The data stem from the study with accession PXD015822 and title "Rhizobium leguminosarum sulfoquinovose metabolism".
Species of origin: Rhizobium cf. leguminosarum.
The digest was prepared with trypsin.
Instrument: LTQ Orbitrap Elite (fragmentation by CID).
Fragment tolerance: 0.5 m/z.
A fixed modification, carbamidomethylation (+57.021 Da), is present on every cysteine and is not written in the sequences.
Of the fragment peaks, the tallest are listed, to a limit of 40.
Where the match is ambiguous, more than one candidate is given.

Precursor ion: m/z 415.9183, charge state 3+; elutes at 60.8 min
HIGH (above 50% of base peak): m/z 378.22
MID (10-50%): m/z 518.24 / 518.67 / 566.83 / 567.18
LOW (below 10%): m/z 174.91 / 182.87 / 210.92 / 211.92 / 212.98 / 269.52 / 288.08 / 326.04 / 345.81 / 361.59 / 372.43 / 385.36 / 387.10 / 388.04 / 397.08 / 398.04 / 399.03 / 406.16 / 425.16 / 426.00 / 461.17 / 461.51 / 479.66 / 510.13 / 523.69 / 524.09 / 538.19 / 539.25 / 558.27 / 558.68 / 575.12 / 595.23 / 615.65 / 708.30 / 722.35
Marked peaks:
y10(3+)	378.22
y10(2+)	566.83
y9(2+)	518.24
y3	425.16
y4	538.19
b6	595.23
y5(2+)	326.04
y8(2+)	461.17
y2	288.08
b2	210.92
b7	708.30
y4(2+)	269.52
y3 iso1	426.00
y4 iso1	539.25
y6	722.35
Putative IDs:
- LPNAQALLHLR (0.99)
Precursor mass error: -1.8 ppm; Matched intensity: 70%; Backbone bonds with an ion: 8 of 10; Neutral mass: 1244.733 Da; Residues the ladder does not order: A4-Q5, L10-R11